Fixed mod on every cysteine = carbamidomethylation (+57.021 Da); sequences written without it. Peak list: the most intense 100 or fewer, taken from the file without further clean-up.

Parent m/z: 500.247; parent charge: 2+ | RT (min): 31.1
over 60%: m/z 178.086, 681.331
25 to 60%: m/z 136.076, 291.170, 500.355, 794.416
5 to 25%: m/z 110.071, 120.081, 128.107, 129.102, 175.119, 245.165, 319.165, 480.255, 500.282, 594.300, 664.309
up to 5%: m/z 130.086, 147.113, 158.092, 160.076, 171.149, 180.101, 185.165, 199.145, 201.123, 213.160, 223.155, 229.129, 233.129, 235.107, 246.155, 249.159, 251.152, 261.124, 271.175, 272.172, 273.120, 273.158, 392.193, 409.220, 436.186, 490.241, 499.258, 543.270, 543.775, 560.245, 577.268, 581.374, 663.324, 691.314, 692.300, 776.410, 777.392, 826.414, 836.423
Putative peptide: [+42.0106]-YLSNAYAR (prob. 0.99)
PTMs: acetylation on the N-terminus
Chemical formula: C45H66N12O14
Bonds covered: 7 of 7
Protein match: Chloride intracellular channel protein 1 (CLIC1, O00299)
Protein's organism: Homo sapiens
Order not shown by the fragments: none
Explained peaks:
| m/z | ion |
|---|---|
| 175.119 | y1+ |
| 246.155 | y2+ |
| 409.220 | y3+ |
| 480.255 | y4+ |
| 594.300 | y5+ |
| 681.331 | y6+ |
| 794.416 | y7+ |
| 319.165 | b2+ |
| 158.092 | y1-NH3+ |
| 229.129 | y2-NH3+ |
| 392.193 | y3-NH3+ |
| 577.268 | y5-NH3+ |
| 663.324 | y6-H2O+ |
| 664.309 | y6-NH3+ |
| 776.410 | y7-H2O+ |
| 777.392 | y7-NH3+ |
| 178.086 | a1+ |
| 291.170 | a2+ |
| 201.123 | LS internal |
| 235.107 | AY internal |
| 273.120 | SNA internal |
| 136.076 | imm Y |

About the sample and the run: The analysed material came from Homo sapiens. Proteins were proteolysed with trypsin. Fragment ions were generated by HCD.